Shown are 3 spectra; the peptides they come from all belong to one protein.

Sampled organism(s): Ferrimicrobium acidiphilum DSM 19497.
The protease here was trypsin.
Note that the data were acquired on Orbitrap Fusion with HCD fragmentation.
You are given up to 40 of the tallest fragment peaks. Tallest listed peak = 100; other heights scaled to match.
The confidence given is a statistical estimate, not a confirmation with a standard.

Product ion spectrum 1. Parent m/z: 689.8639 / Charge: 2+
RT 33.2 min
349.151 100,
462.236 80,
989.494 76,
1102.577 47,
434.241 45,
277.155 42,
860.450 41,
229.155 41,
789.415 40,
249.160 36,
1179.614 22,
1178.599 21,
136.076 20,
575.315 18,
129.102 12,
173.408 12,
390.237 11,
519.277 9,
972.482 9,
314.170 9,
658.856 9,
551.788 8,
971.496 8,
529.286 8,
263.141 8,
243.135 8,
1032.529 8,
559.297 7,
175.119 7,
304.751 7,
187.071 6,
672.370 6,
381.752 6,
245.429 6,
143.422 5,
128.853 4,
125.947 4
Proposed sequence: YLIEAVN[Deamidated]ASLER
Assignment confidence: 0.98
Interpreted peaks:
349.151 100 (?),
462.236 80 (?),
989.494 76 (y(9)),
1102.577 47 (y(10)),
434.241 45 (?),
277.155 42 (b(2)),
860.450 41 (y(8)),
229.155 41 (?),
789.415 40 (y(7)),
249.160 36 (a(2)),
1179.614 22 (?),
1178.599 21 (?),
136.076 20 (Y immonium),
575.315 18 (y(5)),
129.102 12 (?),
173.408 12 (?),
390.237 11 (b(3)),
519.277 9 (b(4)),
972.482 9 (y(9)-NH3),
314.170 9 (IEA internal),
658.856 9 (?),
551.788 8 (y(10) 2+),
971.496 8 (y(9)-H2O),
529.286 8 (?),
263.141 8 (?),
243.135 8 (IE internal),
1032.529 8 (?),
559.297 7 (?),
175.119 7 (y(1)),
304.751 7 (?),
187.071 6 (N[Deamidated]A internal),
672.370 6 (?),
381.752 6 (?),
245.429 6 (?),
143.422 5 (?),
128.853 4 (?),
125.947 4 (?)

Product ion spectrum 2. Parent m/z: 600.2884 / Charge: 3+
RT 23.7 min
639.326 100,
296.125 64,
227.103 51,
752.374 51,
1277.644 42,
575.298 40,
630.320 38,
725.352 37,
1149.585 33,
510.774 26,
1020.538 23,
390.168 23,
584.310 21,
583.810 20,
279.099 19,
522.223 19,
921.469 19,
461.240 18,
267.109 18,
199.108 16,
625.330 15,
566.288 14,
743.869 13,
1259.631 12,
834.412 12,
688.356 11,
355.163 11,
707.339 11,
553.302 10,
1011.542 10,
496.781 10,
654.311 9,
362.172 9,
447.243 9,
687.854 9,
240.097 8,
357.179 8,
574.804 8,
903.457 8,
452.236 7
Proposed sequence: EHHLHAPVVEQPEYN
Assignment confidence: 0.99
Interpreted peaks:
639.326 100 (b(11) 2+),
296.125 64 (y(2)),
227.103 51 (PE internal),
752.374 51 (b(13) 2+),
1277.644 42 (b(11)),
575.298 40 (b(10) 2+),
630.320 38 (b(11)-H2O 2+),
725.352 37 (b(6)),
1149.585 33 (b(10)),
510.774 26 (b(9) 2+),
1020.538 23 (b(9)),
390.168 23 (PEY internal),
584.310 21 (?),
583.810 20 (?),
279.099 19 (y(2)-NH3),
522.223 19 (y(4)),
921.469 19 (b(8)),
461.240 18 (b(8) 2+),
267.109 18 (b(2)),
199.108 16 (PE-CO internal),
625.330 15 (?),
566.288 14 (b(10)-H2O 2+),
743.869 13 (b(13)-NH3 2+),
1259.631 12 (b(11)-H2O),
834.412 12 (?),
688.356 11 (b(12) 2+ isotope),
355.163 11 (EQP internal),
707.339 11 (b(6)-H2O),
553.302 10 (PVVEQ internal),
1011.542 10 (?),
496.781 10 (?),
654.311 9 (b(5)),
362.172 9 (?),
447.243 9 (?),
687.854 9 (b(12) 2+),
240.097 8 (?),
357.179 8 (VEQ internal),
574.804 8 (?),
903.457 8 (b(8)-H2O),
452.236 7 (b(8)-H2O 2+)

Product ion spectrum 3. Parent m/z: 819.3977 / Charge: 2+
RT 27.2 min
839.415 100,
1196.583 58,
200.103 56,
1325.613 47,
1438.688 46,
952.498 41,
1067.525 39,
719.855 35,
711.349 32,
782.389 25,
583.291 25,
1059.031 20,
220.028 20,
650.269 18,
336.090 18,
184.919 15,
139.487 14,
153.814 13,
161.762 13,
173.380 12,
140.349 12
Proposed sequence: AQLEEN[Deamidated]LGAQAAHER
Assignment confidence: 0.99
Interpreted peaks:
839.415 100 (y(8)),
1196.583 58 (y(11)),
200.103 56 (b(2)),
1325.613 47 (y(12)),
1438.688 46 (y(13)),
952.498 41 (y(9)),
1067.525 39 (y(10)),
719.855 35 (y(13) 2+),
711.349 32 (y(6)),
782.389 25 (y(7)),
583.291 25 (y(5)),
1059.031 20 (?),
220.028 20 (?),
650.269 18 (?),
336.090 18 (?),
184.919 15 (?),
139.487 14 (?),
153.814 13 (?),
161.762 13 (?),
173.380 12 (?),
140.349 12 (?)

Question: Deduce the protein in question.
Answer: L-glyceraldehyde 3-phosphate reductase (gpr1, A0A0D8FWV0).

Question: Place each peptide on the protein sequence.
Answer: YLIEAVNASLER (101-112), EHHLHAPVVEQPEYN (170-184), AQLEENLGAQAAHER (291-305).

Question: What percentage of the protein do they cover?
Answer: Of 321 residues, they cover 42 (13%).